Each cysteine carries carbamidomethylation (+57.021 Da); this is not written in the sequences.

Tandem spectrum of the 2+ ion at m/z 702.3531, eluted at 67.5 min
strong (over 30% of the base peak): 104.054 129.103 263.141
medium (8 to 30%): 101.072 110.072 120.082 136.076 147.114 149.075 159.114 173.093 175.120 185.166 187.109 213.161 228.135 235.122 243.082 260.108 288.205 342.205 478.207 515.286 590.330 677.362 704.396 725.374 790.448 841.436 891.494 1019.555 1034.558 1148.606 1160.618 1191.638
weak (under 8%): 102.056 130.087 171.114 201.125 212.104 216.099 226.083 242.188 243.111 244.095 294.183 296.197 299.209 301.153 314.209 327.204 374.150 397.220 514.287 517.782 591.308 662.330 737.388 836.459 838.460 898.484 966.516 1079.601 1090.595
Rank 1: NEPHLATSYKPF
P(correct): 50%
Alternatives: other (50%)
Measured neutral mass: 1402.692 Da
Fragment annotation: {"102.056": "Imm-E", "110.072": "Imm-H", "120.082": "Imm-F", "136.076": "Imm-Y", "216.099": "a2+", "226.083": "b2-H2O+", "244.095": "b2+", "263.141": "y2+", "478.207": "b4+", "662.330": "b6+", "1160.618": "y10+"}

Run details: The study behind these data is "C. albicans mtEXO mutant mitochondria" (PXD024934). Sampled organism(s): Candida albicans. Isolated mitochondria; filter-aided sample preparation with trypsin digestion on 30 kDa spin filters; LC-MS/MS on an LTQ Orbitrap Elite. The sample: material: isolated mitochondria; extract: FASP trypsin digest. Enzymatic digestion was performed using trypsin. Instrument: LTQ Orbitrap Elite, HCD.